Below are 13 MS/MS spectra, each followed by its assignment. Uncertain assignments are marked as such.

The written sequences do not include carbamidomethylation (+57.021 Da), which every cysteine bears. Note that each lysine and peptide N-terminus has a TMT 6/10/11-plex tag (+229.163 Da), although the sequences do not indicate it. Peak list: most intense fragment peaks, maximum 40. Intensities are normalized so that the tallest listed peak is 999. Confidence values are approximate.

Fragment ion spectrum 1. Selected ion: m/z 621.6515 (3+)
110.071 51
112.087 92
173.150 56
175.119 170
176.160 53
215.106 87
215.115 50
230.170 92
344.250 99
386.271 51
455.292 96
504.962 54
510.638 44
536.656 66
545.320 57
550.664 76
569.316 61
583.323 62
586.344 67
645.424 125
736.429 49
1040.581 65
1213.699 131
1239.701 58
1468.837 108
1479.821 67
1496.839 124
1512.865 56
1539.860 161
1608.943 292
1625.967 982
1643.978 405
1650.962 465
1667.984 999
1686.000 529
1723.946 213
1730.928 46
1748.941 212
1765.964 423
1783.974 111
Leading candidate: unidentified

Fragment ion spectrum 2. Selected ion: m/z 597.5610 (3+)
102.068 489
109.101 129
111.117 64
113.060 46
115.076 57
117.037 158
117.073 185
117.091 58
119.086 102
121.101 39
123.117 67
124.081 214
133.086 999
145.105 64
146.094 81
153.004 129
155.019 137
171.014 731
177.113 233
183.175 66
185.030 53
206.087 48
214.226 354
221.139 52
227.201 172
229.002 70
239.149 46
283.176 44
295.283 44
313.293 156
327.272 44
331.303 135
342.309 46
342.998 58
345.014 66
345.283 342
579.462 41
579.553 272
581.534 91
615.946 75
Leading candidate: no reliable match

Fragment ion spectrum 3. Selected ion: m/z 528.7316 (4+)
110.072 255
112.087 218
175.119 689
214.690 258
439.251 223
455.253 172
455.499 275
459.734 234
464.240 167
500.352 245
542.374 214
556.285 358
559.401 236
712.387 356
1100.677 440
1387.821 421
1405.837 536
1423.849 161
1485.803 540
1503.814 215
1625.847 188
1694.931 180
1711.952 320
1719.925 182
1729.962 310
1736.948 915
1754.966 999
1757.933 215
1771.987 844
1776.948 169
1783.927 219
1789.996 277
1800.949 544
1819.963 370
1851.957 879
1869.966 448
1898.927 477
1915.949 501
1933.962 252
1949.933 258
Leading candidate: unknown

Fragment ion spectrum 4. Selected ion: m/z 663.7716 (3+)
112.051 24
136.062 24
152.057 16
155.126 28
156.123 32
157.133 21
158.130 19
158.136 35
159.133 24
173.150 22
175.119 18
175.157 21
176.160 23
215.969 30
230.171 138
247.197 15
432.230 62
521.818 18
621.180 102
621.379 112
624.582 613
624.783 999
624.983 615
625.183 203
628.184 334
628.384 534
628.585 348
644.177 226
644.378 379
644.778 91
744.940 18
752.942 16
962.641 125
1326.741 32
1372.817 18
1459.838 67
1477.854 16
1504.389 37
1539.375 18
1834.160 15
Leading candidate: no reliable match

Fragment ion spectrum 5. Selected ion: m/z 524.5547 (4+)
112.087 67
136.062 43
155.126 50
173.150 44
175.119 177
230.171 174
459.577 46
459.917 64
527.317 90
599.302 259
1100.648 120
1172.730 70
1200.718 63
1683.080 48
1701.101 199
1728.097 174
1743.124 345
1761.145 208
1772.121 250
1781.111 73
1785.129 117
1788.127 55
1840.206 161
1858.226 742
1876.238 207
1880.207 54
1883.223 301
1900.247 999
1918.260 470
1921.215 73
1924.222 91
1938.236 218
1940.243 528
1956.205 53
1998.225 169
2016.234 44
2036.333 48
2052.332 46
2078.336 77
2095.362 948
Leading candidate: unknown

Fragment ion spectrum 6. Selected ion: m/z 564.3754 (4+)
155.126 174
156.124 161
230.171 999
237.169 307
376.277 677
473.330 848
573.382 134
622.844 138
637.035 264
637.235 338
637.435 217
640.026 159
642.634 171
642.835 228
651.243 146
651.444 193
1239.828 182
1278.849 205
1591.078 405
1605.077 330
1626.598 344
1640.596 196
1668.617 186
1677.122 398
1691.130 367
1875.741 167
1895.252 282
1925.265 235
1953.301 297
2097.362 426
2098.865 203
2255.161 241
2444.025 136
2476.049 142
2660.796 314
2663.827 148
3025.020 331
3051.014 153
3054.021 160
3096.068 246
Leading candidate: no peptide assigned

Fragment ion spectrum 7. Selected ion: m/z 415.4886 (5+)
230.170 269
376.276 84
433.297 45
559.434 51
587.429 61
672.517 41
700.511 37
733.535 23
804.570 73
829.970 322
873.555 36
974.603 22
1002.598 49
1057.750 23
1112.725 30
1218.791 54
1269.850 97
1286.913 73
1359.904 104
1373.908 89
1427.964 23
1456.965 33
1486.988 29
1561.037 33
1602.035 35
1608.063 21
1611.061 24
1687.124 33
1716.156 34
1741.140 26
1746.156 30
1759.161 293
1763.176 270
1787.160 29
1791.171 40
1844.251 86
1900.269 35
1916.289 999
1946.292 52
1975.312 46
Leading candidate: KPDIKKAK, weak, 55%
Peaks accounted for: 230.170 [whole tag], 376.276 [y1], 559.434 [a1], 587.429 [b1], 804.570 [y3], 1269.850 [b5], 1486.988 [y7]

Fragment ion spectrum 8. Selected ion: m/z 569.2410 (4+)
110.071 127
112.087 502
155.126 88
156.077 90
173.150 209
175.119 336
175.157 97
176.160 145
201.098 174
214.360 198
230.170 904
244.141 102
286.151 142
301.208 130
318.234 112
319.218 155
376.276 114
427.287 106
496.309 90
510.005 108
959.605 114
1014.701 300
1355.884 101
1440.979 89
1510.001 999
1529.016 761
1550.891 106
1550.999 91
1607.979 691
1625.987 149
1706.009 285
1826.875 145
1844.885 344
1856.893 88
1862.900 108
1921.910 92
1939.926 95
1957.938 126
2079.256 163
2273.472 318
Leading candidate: not identified

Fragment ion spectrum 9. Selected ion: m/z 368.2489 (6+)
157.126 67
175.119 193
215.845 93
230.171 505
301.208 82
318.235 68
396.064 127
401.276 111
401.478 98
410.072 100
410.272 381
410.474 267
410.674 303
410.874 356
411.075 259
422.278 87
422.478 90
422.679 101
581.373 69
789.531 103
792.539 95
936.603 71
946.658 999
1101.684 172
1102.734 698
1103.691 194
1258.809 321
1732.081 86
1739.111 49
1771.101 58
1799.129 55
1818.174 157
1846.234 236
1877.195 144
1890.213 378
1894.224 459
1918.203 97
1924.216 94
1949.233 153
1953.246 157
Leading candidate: unidentified

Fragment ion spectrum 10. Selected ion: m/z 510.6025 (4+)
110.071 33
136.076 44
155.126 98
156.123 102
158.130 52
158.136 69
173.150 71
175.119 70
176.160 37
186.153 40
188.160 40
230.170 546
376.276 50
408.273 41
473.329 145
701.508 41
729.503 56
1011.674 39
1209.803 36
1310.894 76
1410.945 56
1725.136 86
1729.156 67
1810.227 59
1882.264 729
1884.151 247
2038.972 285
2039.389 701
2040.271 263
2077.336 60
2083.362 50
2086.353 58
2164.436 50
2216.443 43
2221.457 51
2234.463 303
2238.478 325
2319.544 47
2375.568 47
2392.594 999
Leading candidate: KKHQKPK, moderate, 65%
Peaks accounted for: 110.071 [H immonium], 230.170 [whole tag], 376.276 [y1], 473.329 [y2], 1209.803 [b4], 2039.389 [precursor]

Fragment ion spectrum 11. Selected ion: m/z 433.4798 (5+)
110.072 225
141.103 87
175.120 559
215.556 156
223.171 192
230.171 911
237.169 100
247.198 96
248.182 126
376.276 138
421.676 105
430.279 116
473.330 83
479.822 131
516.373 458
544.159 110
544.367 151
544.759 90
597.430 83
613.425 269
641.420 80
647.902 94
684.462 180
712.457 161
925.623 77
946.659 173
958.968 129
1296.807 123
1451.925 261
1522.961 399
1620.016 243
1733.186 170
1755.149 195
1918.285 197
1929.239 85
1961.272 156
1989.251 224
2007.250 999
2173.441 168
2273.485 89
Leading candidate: none found

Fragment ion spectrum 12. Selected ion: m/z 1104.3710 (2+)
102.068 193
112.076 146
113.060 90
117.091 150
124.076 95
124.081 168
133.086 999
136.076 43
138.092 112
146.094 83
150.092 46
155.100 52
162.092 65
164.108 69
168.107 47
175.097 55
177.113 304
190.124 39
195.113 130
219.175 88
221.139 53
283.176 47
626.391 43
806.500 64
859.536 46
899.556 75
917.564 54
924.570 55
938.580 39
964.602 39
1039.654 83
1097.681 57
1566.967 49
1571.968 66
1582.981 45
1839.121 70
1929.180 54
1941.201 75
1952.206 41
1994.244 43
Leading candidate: none found

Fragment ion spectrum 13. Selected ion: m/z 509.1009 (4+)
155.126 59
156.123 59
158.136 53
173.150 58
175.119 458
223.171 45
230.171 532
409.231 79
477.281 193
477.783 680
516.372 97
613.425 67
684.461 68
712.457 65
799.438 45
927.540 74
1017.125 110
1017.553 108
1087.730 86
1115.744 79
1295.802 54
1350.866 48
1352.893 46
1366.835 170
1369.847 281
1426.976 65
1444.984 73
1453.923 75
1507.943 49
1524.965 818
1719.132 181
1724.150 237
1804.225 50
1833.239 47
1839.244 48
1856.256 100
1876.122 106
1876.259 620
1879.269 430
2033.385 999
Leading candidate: no reliable match

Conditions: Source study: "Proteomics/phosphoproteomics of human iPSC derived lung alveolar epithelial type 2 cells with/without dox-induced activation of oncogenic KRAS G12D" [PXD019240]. organism=Homo sapiens. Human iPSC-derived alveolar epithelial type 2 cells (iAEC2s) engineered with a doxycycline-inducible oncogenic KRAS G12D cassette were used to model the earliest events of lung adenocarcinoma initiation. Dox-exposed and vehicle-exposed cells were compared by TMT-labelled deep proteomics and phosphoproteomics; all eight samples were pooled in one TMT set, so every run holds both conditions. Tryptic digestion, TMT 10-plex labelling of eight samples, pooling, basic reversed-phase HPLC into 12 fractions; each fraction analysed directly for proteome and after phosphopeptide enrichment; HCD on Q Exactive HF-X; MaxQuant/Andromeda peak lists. The proteins were cleaved with trypsin. Which instrument? Q Exactive HF-X. These are deconvoluted peaks, so an ion of higher charge, the precursor included, can appear at its 1+ m/z.